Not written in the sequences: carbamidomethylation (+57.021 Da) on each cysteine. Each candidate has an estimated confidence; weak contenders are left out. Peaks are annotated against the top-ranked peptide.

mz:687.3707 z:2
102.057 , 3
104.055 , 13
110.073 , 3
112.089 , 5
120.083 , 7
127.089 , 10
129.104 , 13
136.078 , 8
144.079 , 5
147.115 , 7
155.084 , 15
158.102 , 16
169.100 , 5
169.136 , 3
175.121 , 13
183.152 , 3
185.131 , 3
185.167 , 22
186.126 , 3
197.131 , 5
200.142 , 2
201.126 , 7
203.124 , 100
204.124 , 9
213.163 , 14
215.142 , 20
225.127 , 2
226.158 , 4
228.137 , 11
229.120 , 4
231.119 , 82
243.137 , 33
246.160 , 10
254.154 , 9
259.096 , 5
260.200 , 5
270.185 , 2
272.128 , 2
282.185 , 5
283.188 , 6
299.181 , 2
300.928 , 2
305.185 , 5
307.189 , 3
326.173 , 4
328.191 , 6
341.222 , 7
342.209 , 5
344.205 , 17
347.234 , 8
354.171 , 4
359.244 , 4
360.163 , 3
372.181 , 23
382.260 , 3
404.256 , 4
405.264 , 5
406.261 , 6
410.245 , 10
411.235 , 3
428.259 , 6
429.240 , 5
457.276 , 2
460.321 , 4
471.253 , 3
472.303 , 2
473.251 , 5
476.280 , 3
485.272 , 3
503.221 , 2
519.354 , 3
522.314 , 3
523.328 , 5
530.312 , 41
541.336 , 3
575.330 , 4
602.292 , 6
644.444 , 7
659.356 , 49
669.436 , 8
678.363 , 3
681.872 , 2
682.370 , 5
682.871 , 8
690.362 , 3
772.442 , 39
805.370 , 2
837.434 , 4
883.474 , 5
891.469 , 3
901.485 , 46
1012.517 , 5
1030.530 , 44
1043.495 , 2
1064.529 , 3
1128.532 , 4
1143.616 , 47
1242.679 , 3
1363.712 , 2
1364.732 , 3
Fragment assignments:
- 102.057: imm. E
- 104.055: imm. M
- 112.089: imm. R-NH3
- 175.121: y(1)
- 185.131: int. IA
- 185.167: int. VL-CO
- 200.142: int. NI-CO
- 203.124: a(2)
- 213.163: int. VL
- 215.142: int. LE-CO
- 225.127: int. LE-H2O
- 228.137: int. NI
- 231.119: b(2)
- 243.137: int. LE
- 246.160: y(2)
- 259.096: int. EE
- 342.209: int. VLE
- 344.205: b(3)
- 354.171: int. LEE-H2O
- 359.244: y(3)
- 372.181: int. LEE
- 471.253: int. VLEE
- 473.251: b(4)
- 530.312: y(5)
- 602.292: b(5)
- 659.356: y(6)
- 678.363: precursor-H2O^2
- 772.442: y(7)
- 883.474: y(8)-H2O
- 901.485: y(8)
- 1012.517: y(9)-H2O
- 1030.530: y(9)
- 1143.616: y(10)
- 1242.679: y(11)
Putative peptide: MVLEEIEGNIAR (confident, 99%)
Precursor mass error: +18.0 ppm | Explained intensity: 68% | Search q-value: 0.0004 | Protein: DUF3006 domain-containing protein (RAK27_07525, A0AAW9JSB1) | Protein's organism: Carnobacterium maltaromaticum | Measured neutral mass: 1372.727 Da

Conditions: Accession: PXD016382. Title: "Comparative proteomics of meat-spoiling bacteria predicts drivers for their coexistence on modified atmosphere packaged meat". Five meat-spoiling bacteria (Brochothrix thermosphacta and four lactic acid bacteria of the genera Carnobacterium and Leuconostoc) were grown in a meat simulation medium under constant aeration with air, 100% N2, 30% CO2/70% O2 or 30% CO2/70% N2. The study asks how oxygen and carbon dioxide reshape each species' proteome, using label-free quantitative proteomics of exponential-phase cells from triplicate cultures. Sample details: material: bacterial cells; medium: meat simulation medium; time: exponential growth phase. Protease: trypsin. Spectra from Q Exactive HF-X, fragmentation method HCD.